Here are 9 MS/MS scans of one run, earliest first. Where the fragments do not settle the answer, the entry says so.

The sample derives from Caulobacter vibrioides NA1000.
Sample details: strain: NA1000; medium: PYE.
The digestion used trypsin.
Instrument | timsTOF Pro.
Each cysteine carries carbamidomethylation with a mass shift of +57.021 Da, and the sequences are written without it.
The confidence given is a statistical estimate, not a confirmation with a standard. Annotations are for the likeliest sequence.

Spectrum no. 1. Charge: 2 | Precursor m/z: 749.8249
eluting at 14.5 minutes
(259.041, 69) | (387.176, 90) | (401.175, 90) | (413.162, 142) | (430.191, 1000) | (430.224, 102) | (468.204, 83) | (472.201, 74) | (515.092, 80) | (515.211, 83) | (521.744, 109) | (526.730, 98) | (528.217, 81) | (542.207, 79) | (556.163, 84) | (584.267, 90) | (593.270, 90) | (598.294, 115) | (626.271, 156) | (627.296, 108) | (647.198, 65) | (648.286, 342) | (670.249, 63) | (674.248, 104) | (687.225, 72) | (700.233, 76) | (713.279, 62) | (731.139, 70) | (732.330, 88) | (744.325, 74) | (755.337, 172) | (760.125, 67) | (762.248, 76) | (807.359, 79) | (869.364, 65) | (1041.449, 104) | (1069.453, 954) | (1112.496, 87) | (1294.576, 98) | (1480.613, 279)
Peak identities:
- y4, 430.19
- y7 +GEQ, 744.33
- y11, 1112.50
- b7, 755.34
- b10 +GEQ, 1069.45
- b12 +PQ, 1294.58
- y4-NH3, 413.16
- b10-NH3^2, 526.73
Putative peptide: DDRPAAEGEQPQGE (65%)
Neutral mass: 1497.635 Da

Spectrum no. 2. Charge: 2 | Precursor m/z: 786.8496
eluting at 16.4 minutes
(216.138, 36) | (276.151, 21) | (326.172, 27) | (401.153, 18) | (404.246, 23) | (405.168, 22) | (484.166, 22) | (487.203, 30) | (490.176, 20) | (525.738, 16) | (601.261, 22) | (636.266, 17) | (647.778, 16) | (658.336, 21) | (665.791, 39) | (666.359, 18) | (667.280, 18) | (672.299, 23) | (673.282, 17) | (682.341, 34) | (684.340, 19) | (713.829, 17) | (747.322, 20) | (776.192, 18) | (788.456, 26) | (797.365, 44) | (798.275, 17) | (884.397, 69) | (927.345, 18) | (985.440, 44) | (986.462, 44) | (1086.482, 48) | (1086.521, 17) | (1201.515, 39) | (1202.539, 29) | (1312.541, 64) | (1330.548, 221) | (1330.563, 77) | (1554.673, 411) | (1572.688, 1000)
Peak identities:
- y2 +EK, 276.15
- y3 +K, 404.25
- y5 +YD, 682.34
- y6 +D, 797.37
- y7 +S, 884.40
- y8 +T, 985.44
- y9 +T, 1086.48
- y10 +D, 1201.52
- y10^2, 601.26
- y11 +E, 1330.56
- y11^2, 665.79
- b4, 487.20
- y11-H2O, 1312.54
- prec, 1572.69
Putative peptide: Q(+0.98)IEDTTSDYDKEK (90%) / QIEDTTSDYDKEK at M+1 (5%)
Neutral mass: 1571.685 Da
Order taken from the database: Q1-I2, Y9-D10, E12-K13

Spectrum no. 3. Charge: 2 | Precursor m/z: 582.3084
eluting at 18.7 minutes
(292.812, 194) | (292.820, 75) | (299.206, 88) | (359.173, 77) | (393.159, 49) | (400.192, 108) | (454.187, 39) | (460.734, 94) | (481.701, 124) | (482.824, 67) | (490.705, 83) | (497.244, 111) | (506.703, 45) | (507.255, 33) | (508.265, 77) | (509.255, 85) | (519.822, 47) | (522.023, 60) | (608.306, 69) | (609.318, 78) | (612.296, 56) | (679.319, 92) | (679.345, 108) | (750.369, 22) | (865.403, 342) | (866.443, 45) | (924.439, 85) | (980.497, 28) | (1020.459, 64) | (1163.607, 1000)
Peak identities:
- y5, 507.26
- y6 +T, 608.31
- y7 +A, 679.35
- y8 +A, 750.37
- y9 +D, 865.40
- b3 +GKL, 299.21
- b11^2, 509.26
- prec, 1163.61
Putative peptide: GKLDAATASMAK (99%)
Neutral mass: 1162.602 Da
Order taken from the database: G1-L3, A8-A11

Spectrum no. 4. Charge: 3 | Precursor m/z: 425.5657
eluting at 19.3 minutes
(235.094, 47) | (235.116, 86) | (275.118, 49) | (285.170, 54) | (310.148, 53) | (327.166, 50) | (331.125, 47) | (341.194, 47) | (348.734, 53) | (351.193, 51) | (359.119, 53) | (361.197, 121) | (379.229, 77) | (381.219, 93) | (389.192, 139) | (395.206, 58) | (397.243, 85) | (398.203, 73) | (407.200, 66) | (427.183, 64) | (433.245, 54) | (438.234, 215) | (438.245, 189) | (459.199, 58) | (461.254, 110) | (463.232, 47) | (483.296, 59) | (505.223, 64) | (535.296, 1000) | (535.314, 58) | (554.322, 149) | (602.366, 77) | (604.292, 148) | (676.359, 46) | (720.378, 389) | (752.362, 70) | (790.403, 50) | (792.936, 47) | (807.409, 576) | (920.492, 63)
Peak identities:
- y3 +PHK, 381.22
- y4 +G, 438.25
- y5 +P, 535.30
- y8 +GGA, 720.38
- y9 +S, 807.41
- y10 +L, 920.49
- y9-H2O^2, 395.21
- int. PGPH, 389.19
- int. SPVL, 397.24
Putative peptide: ASPVLSGGAPGPHK (90%)
Neutral mass: 1273.675 Da
Order taken from the database: A1-V4, G7-A9, P12-K14

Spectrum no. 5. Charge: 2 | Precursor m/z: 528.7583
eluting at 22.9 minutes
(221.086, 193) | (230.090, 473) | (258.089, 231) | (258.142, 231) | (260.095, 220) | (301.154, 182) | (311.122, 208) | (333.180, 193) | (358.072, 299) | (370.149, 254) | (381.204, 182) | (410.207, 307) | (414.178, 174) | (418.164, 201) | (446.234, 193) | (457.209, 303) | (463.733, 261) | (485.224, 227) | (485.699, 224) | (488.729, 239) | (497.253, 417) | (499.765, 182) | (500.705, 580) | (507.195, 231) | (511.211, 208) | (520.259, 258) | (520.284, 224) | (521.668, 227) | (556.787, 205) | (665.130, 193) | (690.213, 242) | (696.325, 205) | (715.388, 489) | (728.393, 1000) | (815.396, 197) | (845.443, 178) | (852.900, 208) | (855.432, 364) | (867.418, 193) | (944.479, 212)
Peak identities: no assignments
Putative peptide: no peptide assigned
Neutral mass: 1055.502 Da

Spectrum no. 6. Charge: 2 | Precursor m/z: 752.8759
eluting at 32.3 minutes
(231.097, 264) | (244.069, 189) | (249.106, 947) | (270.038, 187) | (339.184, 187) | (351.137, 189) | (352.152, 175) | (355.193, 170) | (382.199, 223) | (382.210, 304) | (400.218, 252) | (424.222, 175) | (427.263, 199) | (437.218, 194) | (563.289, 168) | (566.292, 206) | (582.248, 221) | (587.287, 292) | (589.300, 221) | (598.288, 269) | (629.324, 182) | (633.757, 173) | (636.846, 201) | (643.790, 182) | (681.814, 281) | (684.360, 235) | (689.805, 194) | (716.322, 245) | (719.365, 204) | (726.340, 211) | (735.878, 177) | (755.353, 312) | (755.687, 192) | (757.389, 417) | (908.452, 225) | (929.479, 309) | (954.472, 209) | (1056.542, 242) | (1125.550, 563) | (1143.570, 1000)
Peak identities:
- y2 +TE, 249.11
- b4, 400.22
- b10, 1056.54
- b11 +S, 1143.57
- y2-H2O, 231.10
- b4-H2O, 382.21
- b11-H2O, 1125.55
Putative peptide: ALQSIDQTAQSITE (70%)
Neutral mass: 1503.737 Da

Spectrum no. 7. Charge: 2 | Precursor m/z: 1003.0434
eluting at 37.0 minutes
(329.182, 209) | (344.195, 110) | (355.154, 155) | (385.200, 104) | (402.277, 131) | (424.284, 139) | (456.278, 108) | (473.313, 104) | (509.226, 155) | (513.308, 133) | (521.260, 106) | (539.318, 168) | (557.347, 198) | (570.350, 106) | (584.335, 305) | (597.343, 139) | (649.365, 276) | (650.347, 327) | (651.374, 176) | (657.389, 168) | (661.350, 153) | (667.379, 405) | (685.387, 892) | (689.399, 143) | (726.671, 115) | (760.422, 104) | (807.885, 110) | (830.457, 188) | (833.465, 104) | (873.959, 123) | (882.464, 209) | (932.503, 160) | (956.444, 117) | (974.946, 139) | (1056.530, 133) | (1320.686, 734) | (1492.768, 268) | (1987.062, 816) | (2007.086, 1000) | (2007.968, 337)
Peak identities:
- y6, 689.40
- y7 +A, 760.42
- y9 +TA, 932.50
- y13, 1320.69
- y15 +AT, 1492.77
- y18^2 +SLA, 882.46
- b3 +LQS, 329.18
- b5 +LA, 513.31
- b6 +A, 584.34
- b7 +T, 685.39
- y18-NH3^2, 873.96
- b7-H2O, 667.38
- b11-NH3, 1056.53
- a7, 657.39
Putative peptide: LQSLAATPGAYTAASTVNLR (90%)
Neutral mass: 2004.072 Da
Order taken from the database: L1-Q2, L4-A5, P8-Y11, T12-A13, S15-R20

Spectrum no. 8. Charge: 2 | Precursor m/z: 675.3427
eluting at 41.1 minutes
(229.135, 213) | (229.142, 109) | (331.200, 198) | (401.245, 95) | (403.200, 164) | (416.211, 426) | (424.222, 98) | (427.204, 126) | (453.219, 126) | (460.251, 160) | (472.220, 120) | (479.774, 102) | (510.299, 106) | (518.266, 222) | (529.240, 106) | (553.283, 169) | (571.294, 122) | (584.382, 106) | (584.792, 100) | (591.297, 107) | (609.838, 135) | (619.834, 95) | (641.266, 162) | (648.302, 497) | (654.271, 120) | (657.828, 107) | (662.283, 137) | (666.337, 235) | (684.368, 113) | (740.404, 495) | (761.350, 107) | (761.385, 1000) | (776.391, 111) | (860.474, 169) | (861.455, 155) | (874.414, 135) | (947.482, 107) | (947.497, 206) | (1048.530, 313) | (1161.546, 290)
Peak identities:
- y4, 416.21
- y6 +MT, 648.30
- y7 +L, 761.39
- y9 +SV, 947.48
- y10 +T, 1048.53
- b4, 403.20
- y11-H2O, 1161.55
- b5-H2O, 472.22
- b6-H2O, 571.29
- b7-H2O, 684.37
- prec-H2O^2, 666.34
Putative peptide: GLMTSVLMTPDGK (90%)
Neutral mass: 1348.671 Da
Order taken from the database: G1-M3, S5-V6, M8-T9, P10-K13

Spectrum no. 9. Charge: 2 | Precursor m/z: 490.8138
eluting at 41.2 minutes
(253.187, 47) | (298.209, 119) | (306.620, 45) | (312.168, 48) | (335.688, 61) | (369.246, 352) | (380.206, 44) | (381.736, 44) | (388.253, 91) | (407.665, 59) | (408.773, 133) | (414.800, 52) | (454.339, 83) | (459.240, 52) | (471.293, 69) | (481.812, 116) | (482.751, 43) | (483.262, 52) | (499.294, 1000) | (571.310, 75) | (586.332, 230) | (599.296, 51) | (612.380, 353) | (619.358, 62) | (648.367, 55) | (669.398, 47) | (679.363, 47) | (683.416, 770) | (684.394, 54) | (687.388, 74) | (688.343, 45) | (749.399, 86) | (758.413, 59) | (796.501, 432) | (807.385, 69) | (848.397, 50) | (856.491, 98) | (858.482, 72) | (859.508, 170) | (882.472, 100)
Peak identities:
- y5, 499.29
- y6 +L, 612.38
- y7 +A, 683.42
- y8 +L, 796.50
- b3 +ALL, 298.21
- b4 +A, 369.25
- prec-H2O^2, 481.81
Putative peptide: ALLALPVGAR (85%)
Neutral mass: 979.613 Da
Order taken from the database: A1-L2, P6-R10